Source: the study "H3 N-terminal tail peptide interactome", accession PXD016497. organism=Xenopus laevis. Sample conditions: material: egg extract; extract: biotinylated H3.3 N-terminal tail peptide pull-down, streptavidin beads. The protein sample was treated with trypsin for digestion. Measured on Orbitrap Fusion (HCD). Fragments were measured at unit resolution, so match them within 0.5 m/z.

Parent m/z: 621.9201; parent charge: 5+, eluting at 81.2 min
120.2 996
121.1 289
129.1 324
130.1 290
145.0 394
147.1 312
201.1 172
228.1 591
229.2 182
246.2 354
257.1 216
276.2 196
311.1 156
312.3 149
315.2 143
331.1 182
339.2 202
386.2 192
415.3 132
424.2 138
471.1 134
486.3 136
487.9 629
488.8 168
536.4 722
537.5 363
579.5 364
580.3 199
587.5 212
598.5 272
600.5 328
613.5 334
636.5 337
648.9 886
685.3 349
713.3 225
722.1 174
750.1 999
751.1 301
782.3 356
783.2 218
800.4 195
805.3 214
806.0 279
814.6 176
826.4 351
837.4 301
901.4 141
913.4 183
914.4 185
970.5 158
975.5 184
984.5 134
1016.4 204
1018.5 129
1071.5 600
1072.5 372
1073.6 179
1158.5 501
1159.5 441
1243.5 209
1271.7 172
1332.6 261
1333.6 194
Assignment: SGEGMGIRLDSASAFQGAVISPHYDSLLVK
Estimated probability: 99%
Other contenders: none
PTMs: none | Precursor mass error: +1.3 ppm | Bonds covered: 13 of 29 | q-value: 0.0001 | Order not shown by the fragments: S1-G2, E3-G4, M5-L9, S11-A14, F15-Q16, G17-V19, Y24-L28
Peak identities: [(750.1, "y14++"), (120.2, "Imm-F"), (536.4, "y9++"), (487.9, "y8++"), (1071.5, "y9"), (228.1, "y2-H2O"), (1158.5, "y10"), (1159.5, "y10 isotope"), (145.0, "b2"), (1072.5, "y9 isotope"), (246.2, "y2"), (636.5, "y11++"), (129.1, "y1-H2O"), (147.1, "y1"), (837.4, "y7"), (1332.6, "b14"), (1243.5, "b13-H2O"), (1016.4, "b10"), (1333.6, "b14 isotope"), (331.1, "b4"), (1271.7, "y11"), (901.4, "b9")]